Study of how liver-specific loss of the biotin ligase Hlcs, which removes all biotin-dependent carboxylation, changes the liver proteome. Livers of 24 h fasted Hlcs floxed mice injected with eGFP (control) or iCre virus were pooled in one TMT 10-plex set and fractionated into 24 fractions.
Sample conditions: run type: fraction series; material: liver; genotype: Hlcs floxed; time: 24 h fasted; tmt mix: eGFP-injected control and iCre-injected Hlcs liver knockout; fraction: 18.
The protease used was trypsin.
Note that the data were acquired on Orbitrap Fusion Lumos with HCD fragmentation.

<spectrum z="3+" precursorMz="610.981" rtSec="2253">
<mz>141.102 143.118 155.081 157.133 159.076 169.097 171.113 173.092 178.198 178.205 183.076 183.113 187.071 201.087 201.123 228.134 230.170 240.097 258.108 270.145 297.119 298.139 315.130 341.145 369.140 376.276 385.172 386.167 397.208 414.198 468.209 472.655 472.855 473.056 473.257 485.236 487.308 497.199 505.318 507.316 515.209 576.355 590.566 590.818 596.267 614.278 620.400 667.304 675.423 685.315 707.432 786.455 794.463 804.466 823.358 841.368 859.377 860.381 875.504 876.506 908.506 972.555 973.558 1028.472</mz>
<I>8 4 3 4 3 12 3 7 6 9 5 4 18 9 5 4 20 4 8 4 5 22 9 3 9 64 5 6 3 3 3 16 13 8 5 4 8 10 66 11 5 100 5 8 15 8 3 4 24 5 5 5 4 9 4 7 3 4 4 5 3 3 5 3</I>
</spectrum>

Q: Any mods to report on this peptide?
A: Yes, the peptide bears a TMT 6/10/11-plex tag on K16.

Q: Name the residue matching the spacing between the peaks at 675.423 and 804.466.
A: The residue mass of glutamate (E) is 129.043, which matches the gap of 129.043.

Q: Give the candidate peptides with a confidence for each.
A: EAGEQVASSPAEVAEK[TMT6plex]
Confidence: confident, 99%

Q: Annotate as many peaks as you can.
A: 141.102 [internal PA-CO]; 143.118 [internal VA-CO]; 159.076 [internal AS]; 169.097 [internal PA]; 171.113 [internal VA]; 173.092 [a2]; 183.076 [b2-H2O]; 187.071 [internal GE]; 201.087 [b2]; 228.134 [internal QV]; 230.170 [tag ion]; 240.097 [b3-H2O]; 258.108 [b3]; 297.119 [internal GEQ-H2O]; 298.139 [internal PAE]; 315.130 [internal GEQ]; 369.140 [b4-H2O]; 376.276 [y1]; 385.172 [internal SPAE]; 386.167 [internal AGEQ]; 397.208 [internal PAEV]; 414.198 [internal GEQV]; 487.308 [y2-H2O]; 497.199 [b5-H2O]; 505.318 [y2]; 515.209 [b5]; 576.355 [y3]; 596.267 [b6-H2O]; 614.278 [b6]; 667.304 [b7-H2O]; 675.423 [y4]; 685.315 [b7]; 786.455 [y5-H2O]; 804.466 [y5]; 841.368 [b9-H2O]; 859.377 [b9]; 875.504 [y6]; 972.555 [y7]

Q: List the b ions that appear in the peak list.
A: b2, b3, b5, b6, b7 and b9.

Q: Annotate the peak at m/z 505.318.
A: m/z 505.318 corresponds to y2, i.e. the last 2 residues (EK), charge 1+.

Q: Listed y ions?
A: y1, y2, y3, y4, y5, y6 and y7.

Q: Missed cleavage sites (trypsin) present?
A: No, none.